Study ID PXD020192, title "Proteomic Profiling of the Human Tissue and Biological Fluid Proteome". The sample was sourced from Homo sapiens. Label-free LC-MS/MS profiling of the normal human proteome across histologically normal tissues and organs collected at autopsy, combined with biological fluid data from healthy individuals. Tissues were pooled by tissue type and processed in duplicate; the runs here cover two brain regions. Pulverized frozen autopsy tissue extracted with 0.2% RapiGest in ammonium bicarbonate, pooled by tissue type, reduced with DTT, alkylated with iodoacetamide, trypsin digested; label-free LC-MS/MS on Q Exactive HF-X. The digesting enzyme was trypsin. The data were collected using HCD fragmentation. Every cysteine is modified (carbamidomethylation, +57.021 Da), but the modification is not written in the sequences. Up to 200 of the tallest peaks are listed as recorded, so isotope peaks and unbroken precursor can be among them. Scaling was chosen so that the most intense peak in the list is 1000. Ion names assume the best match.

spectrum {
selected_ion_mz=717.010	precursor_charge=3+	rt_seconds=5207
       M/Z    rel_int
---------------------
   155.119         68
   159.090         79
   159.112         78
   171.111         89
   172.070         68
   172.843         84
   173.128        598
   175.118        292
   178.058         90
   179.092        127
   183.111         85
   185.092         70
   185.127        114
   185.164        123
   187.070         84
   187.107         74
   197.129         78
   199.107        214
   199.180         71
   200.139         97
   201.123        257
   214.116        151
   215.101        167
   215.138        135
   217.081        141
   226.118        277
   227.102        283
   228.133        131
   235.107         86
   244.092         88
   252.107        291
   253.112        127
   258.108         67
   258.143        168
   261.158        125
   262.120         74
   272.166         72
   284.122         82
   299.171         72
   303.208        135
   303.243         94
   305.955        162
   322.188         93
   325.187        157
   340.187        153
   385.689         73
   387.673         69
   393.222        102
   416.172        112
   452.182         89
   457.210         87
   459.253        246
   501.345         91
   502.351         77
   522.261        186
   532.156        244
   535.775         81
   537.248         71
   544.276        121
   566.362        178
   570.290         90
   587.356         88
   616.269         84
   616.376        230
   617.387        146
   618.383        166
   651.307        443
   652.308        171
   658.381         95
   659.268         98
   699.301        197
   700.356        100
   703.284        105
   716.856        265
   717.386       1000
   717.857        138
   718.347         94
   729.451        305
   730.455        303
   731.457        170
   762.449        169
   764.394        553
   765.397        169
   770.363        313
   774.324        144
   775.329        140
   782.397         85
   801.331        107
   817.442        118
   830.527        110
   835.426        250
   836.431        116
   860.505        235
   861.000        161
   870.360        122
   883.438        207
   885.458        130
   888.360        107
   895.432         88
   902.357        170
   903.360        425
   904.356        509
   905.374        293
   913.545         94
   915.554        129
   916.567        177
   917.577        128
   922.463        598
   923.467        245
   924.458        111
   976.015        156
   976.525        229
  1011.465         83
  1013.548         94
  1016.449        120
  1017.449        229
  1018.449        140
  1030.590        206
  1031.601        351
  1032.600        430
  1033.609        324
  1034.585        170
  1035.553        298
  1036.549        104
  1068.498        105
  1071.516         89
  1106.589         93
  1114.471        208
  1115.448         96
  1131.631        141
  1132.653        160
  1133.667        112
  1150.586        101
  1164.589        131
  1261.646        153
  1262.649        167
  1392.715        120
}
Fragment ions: 175.118 y1 +R, 322.188 y2 +F, 393.222 y3 +A, 522.261 y4 +E, 651.307 y5 +E, 764.394 y6 +L, 835.426 y7 +A, 922.463 y8 +S, 1035.553 y9 +L, 1164.589 y10 +E, 1261.646 y11 +P, 217.081 b2 +SE, 659.268 b8, 801.331 b10 +AA, 888.360 b11 +S, 1114.471 b13 +PE, 870.360 b11-H2O, 214.116 internal AAA, 244.092 internal GEG, 258.108 internal EGA, 340.187 internal PEL, 652.308 y5 M+1, 765.397 y6 M+1, 836.431 y7 M+1, 923.467 y8 M+1, 1036.549 y9 M+1, 1262.649 y11 M+1
Hits: {"SEGAGEGAAASPELSALEEAFR": "very strong"}
Formula: C90H141N25O36 | Monoisotopic mass: 2147.9971 Da | Source protein: Tubulin polymerization-promoting protein (TPPP, O94811) | Position in protein: 35-56 | Measured neutral mass: 2148.008 Da | Specificity: one end was not made by the enzyme | Residues whose order the peaks leave open: S1-E2, G3-A8